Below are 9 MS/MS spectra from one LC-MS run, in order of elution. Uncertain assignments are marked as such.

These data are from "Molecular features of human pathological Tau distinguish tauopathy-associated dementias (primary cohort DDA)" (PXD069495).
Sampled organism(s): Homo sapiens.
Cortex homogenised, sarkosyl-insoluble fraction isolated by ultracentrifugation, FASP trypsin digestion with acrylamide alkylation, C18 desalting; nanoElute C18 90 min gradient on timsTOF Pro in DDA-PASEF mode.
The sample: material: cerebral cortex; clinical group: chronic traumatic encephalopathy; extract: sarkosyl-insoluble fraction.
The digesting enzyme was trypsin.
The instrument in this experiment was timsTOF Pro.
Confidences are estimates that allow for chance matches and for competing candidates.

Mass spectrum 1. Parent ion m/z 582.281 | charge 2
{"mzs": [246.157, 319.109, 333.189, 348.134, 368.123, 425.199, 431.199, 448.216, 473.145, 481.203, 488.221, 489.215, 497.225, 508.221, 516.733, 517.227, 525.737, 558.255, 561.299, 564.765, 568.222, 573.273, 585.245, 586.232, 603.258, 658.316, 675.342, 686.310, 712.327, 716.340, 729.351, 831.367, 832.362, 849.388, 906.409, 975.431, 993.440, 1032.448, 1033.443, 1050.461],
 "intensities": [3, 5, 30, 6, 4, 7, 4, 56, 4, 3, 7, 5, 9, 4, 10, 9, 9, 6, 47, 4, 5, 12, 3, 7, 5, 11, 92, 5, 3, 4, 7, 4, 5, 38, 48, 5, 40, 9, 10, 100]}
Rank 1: no reliable match

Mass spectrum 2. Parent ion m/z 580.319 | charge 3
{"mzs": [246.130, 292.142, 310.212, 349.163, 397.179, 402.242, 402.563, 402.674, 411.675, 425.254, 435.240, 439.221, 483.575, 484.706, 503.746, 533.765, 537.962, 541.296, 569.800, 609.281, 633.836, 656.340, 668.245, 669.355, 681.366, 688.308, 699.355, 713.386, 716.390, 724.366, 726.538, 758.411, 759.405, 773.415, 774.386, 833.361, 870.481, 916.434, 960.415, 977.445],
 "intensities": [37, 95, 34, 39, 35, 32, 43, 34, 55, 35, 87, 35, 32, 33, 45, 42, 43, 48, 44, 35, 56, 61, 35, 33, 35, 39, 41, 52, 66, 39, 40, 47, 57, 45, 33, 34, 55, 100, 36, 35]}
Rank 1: no reliable match

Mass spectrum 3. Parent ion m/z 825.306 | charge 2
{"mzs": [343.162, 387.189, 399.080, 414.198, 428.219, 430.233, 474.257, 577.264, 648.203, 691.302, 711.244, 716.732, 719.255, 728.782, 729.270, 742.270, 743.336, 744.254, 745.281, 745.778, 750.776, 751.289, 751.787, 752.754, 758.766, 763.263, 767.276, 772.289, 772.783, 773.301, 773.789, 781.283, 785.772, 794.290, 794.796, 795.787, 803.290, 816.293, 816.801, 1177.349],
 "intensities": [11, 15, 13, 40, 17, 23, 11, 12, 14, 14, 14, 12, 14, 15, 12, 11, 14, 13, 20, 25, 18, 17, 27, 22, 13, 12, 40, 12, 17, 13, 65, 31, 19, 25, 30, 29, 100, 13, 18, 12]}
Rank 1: unidentified

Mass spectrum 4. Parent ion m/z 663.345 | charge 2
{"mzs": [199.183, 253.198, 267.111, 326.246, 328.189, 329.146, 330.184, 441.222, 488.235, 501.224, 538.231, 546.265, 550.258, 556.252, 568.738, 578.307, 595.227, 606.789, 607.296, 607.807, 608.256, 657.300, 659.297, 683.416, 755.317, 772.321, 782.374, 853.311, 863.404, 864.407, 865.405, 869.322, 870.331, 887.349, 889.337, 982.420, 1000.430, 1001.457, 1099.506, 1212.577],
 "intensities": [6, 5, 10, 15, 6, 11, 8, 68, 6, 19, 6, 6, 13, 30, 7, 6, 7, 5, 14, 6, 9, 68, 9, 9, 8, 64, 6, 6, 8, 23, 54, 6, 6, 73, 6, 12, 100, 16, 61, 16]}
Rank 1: unknown

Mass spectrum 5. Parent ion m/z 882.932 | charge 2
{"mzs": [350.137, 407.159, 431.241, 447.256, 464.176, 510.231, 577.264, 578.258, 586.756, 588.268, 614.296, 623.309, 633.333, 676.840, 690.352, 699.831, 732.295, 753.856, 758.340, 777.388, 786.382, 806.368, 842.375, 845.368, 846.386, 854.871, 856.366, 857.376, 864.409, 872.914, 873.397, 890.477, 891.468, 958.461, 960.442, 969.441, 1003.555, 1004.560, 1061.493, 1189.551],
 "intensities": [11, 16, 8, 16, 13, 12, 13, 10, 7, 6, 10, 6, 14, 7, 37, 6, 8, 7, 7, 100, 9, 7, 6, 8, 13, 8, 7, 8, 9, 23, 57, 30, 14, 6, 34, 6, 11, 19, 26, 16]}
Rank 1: unknown

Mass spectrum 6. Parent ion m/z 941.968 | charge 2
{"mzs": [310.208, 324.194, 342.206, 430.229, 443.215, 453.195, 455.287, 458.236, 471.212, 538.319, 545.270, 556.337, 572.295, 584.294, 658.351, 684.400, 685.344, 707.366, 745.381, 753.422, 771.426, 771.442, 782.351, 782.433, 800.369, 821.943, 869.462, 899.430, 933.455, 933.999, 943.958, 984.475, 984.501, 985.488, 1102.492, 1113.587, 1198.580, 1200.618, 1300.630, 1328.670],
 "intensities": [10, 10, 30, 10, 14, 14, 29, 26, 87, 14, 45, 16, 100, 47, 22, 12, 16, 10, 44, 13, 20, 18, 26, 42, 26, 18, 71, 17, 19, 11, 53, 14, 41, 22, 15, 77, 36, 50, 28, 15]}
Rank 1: none found

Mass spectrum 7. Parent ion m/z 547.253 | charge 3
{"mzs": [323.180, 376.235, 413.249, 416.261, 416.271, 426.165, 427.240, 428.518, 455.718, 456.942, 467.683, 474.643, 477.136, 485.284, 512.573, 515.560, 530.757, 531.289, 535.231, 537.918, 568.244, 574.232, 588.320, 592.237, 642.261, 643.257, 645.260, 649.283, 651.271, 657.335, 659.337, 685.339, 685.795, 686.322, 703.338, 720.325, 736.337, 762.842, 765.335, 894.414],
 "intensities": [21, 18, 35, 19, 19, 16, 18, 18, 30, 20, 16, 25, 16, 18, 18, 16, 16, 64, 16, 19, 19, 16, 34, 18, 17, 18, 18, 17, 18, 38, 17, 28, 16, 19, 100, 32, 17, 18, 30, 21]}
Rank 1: no peptide assigned

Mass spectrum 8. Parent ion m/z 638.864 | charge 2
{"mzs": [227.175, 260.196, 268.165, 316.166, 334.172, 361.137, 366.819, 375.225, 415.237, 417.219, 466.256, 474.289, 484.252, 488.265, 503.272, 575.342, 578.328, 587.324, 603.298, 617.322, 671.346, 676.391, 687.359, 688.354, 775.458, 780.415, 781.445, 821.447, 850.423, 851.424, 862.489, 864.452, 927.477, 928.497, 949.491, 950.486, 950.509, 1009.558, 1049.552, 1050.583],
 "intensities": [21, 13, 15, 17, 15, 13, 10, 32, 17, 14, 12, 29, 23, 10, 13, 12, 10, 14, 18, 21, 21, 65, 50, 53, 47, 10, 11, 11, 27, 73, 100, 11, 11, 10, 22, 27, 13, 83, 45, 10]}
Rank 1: unassigned

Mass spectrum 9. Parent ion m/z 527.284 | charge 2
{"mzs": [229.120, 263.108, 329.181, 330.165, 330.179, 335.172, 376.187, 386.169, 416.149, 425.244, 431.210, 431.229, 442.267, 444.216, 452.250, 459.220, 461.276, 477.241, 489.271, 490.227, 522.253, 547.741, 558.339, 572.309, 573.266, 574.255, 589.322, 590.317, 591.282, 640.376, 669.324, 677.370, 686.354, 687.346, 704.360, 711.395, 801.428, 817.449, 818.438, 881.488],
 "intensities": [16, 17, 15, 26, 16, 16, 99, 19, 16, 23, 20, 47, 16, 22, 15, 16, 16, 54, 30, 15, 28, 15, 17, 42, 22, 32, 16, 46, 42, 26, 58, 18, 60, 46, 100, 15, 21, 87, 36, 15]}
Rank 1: unassigned